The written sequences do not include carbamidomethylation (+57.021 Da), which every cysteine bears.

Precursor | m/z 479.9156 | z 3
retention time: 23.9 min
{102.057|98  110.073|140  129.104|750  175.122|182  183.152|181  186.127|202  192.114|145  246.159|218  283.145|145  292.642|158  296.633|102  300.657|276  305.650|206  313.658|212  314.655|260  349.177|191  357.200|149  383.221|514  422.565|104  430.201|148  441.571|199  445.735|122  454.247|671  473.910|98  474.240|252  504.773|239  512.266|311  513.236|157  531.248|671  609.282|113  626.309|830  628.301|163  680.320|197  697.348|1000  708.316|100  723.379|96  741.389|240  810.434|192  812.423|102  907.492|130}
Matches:
1. DGKETPLANEHAR - confident
Modifications: none; Formula: C59H96N20O22; Theoretical neutral mass: 1436.7008 Da; Precursor error: +16.8 ppm; Intensity explained: 83%; Bond coverage: 11 of 12; Neutral mass: 1436.725 Da; Order not fixed by the main ion series: K3-E4
Labelled peaks:
  102.057 Imm-E
  110.073 Imm-H
  175.122 y1
  186.127 int(GK)
  192.114 y3 2+
  246.159 y2
  283.145 b3-H2O
  305.650 b6-H2O 2+
  313.658 y5 2+
  314.655 b6 2+
  349.177 y6 2+
  383.221 y3
  422.565 y11 3+
  430.201 b4
  441.571 y12 3+
  445.735 y8-NH3 2+
  454.247 y8 2+
  473.910 parent-H2O 3+
  474.240 parent-NH3 3+
  504.773 y9 2+
  512.266 y4
  513.236 b5-H2O
  531.248 b5
  609.282 y5-NH3
  626.309 y5
  628.301 b6
  680.320 y6-NH3
  697.348 y6
  723.379 b7-H2O
  741.389 b7
  810.434 y7
  812.423 b8
  907.492 y8

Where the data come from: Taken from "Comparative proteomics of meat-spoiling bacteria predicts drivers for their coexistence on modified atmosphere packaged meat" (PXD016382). Sample details: material: bacterial cells; medium: meat simulation medium; time: exponential growth phase. Enzyme used for proteolysis: trypsin. Fragmentation was carried out by HCD, with Q Exactive HF-X as the instrument.